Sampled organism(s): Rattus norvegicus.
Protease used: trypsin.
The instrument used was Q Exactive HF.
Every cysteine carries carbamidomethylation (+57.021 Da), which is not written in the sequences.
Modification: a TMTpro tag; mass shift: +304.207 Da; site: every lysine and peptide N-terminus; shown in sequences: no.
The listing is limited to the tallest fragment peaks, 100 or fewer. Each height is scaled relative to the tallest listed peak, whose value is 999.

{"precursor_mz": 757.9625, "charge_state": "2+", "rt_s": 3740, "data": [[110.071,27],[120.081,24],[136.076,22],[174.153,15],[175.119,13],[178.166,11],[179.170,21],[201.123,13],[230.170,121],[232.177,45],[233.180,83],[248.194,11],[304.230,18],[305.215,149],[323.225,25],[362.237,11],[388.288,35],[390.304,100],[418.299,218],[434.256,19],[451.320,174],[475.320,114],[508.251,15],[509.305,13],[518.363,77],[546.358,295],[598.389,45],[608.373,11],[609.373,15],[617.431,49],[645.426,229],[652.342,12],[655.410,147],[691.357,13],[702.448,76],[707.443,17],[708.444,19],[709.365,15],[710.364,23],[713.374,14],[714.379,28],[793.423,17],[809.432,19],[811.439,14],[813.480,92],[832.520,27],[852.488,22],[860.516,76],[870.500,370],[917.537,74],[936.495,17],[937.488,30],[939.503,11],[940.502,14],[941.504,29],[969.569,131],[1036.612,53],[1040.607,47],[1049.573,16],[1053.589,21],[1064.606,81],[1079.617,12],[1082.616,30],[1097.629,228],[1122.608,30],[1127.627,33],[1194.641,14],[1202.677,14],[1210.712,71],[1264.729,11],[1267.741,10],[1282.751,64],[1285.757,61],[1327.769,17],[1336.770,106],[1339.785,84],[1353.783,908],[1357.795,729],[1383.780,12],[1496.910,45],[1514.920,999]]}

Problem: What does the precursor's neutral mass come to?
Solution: Taking the proton mass 1.00728 off the m/z and then multiplying by 2 gives 1513.910 Da.

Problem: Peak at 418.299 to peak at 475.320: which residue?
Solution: The gap equals 57.021 and corresponds to glycine (G), which has a residue mass of 57.021.

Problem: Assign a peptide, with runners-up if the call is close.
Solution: LGAVGGTGFK, very high

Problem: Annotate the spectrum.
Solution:
mz,ion
451.32,y1
598.39,y2
655.41,y3
813.48,y5
870.50,y6
969.57,y7
1040.61,y8
1097.63,y9
418.30,b1
475.32,b2
546.36,b3
645.43,b4
702.45,b5
860.52,b7
917.54,b8
1064.61,b9
852.49,y6-H2O
1079.62,y9-H2O
390.30,a1
518.36,a3
617.43,a4
832.52,a7
1036.61,a9
1514.92,precursor
120.08,Imm-F
305.22,whole tag

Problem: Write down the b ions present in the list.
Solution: b1, b2, b3, b4, b5, b7, b8 and b9.